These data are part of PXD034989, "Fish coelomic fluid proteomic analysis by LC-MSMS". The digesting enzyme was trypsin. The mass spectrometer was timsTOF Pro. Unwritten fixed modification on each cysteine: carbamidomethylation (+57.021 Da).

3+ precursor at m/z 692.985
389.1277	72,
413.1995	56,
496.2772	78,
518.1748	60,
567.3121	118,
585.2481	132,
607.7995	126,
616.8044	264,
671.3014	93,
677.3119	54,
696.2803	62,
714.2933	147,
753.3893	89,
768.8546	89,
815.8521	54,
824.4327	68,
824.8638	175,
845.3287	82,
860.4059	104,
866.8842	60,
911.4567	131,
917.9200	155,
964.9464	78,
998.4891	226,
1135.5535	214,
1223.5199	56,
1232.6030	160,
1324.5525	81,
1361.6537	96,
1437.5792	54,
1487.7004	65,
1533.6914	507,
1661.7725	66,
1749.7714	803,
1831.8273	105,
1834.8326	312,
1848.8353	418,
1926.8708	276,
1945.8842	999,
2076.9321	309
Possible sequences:
1. MPVTDGDEPHSSAWATTFK: 99%
Molecular formula: C91H133N23O31S; Monoisotopic mass: 2075.9259 Da; Explained intensity: 78%; Bonds covered: 14 of 18
Fragment ions: 1945.8842 -> y18+, 1749.7714 -> y16+, 1533.6914 -> y14+, 1848.8353 -> y17+, 2076.9321 -> prec+, 616.8044 -> y11++, 998.4891 -> y9+, 1135.5535 -> y10+, 824.8638 -> y15++, 1232.6030 -> y11+, 585.2481 -> internal PVTDGD, 911.4567 -> y8+, 607.7995 -> y11-H2O++, 567.3121 -> y5+, 1831.8273 -> y17-NH3+, 1361.6537 -> y12+, 753.3893 -> y6+, 845.3287 -> b8+, 1324.5525 -> b13+, 496.2772 -> y4+, 964.9464 -> y18-NH3++, 389.1277 -> internal TDGD, 824.4327 -> y7+, 866.8842 -> y16-NH3++, 413.1995 -> internal PVTD, 815.8521 -> y15-H2O++